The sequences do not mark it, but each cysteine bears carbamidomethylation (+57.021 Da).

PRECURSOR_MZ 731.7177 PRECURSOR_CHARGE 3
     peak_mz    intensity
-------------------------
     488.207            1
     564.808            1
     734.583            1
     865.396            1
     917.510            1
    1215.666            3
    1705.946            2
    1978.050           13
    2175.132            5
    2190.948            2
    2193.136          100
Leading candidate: SQGSQYK(+86.04)ISEPLHIHQVR
Match probability: 0.40
Could also be: something else [0.60]
Ions assigned: 488.207 [b_5] | 564.808 [y_9^2] | 865.396 [b_7] | 917.510 [y_14^2] | 1215.666 [y_10] | 1705.946 [y_13] | 1978.050 [y_16] | 2193.136 [parent]

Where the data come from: The sample was obtained from Mus musculus. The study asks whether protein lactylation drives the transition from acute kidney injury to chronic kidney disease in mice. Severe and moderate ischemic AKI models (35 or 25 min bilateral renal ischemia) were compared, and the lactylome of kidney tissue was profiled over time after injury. Recorded for this sample: material: kidney. Protease for the digest: trypsin. The spectra were recorded on timsTOF Pro. Note that fragments of known charge are reported as if singly charged.